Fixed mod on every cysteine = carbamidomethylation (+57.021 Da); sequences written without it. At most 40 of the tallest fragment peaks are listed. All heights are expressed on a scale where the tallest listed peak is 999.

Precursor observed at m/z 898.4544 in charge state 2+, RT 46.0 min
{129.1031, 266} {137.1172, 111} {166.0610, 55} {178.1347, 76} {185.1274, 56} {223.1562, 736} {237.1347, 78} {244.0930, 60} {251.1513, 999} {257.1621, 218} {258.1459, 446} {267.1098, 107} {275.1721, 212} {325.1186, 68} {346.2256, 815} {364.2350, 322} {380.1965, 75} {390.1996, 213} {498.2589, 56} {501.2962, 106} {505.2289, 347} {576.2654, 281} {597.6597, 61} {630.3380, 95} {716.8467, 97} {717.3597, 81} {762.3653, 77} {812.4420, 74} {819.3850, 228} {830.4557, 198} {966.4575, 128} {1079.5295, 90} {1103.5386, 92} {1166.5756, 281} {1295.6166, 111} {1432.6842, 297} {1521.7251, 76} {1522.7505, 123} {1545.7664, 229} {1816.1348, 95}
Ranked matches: {"HLLHESLFGSVADDQK": "99%"}
Modified residues: none
Formula: C79H122N22O26
Calculated mass: 1794.8901 Da
Observed mass: 1794.894 Da
Peak identities: b_2 at 251.15, b_3-H2O at 346.23, a_2 at 223.16, y_2-NH3 at 258.15, y_4 at 505.23, b_3 at 364.24, y_13 at 1432.68, y_11 at 1166.58, y_5 at 576.27, y_1-H2O at 129.10, y_14 at 1545.77, y_8 at 819.39, y_2-H2O at 257.16, y_3 at 390.20, y_2 at 275.17, b_7 at 830.46, y_9 at 966.46, y_12 at 1295.62, internal-HE at 267.11, b_4 at 501.30, y_13^2 at 716.85, b_5 at 630.34, y_10 at 1079.53, y_7 at 762.37, b_14 at 1521.73, internal-LHE at 380.20, b_7-H2O at 812.44, internal-DQ at 244.09

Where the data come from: Source organism: Homo sapiens. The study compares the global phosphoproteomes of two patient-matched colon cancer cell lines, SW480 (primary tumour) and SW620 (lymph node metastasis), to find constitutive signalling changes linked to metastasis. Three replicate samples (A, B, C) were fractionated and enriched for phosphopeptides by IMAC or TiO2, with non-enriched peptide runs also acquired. MS2 fragmentation method: HCD.